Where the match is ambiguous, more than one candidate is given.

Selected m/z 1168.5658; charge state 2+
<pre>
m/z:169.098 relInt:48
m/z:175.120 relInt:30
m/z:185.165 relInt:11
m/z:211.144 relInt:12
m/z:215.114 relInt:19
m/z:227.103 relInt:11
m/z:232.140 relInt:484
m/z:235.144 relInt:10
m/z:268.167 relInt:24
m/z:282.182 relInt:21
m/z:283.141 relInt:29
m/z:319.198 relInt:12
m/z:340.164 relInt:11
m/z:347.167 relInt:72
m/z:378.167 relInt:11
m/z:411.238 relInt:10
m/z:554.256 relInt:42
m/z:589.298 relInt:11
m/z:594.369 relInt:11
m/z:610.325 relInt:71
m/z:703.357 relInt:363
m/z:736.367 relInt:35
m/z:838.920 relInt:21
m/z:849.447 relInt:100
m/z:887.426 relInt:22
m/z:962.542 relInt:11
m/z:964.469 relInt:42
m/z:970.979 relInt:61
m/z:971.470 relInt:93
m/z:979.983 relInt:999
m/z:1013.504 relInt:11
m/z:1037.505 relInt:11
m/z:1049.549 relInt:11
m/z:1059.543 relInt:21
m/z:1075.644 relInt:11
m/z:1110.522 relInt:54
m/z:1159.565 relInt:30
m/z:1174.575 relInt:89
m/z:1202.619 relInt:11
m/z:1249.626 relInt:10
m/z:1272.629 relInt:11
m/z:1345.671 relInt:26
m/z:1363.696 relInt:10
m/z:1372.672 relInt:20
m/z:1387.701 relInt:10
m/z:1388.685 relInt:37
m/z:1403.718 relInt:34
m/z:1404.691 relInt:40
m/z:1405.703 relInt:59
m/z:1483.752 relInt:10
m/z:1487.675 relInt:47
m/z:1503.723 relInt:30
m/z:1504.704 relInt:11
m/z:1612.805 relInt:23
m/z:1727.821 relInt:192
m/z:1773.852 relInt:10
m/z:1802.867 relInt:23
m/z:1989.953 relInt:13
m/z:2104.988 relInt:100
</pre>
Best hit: VYDPANGVDGEVRDIFIEN[Deamidated]GR (very high, 99%)
Elemental formula: C101H154N28O36
Mass error: +3.8 ppm
Intensity explained: 82%
Bond coverage: 12 of 20
Stretches of unproven order: V1-Y2, P4-N6, G7-D9, G10-E11, V12-R13, I17-E18
What each peak is: 169.098 internal PA, 175.120 y(1), 215.114 y(2)-NH3, 232.140 y(2), 235.144 a(2), 283.141 internal PAN, 340.164 internal PANG, 347.167 y(3), 378.167 b(3), 554.256 internal PANGVD, 589.298 y(5), 610.325 y(10)^2, 703.357 y(12)^2, 736.367 y(6), 838.920 y(15)^2, 849.447 y(7), 887.426 y(16)-NH3^2, 964.469 y(8), 970.979 y(18)-H2O^2, 971.470 y(18)-NH3^2, 979.983 y(18)^2, 1037.505 y(19)^2, 1110.522 y(20)-NH3^2, 1159.565 precursor-H2O^2, 1202.619 y(10)-NH3, 1387.701 y(12)-H2O, 1388.685 y(12)-NH3, 1405.703 y(12), 1487.675 b(14), 1503.723 y(13)-NH3, 1773.852 y(16)-NH3, 1989.953 b(18), 2104.988 b(19)

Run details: Organism of origin: Hyphomicrobium sp. MC8b. Proteins were cut into peptides with trypsin. Instrument of acquisition: Q Exactive HF.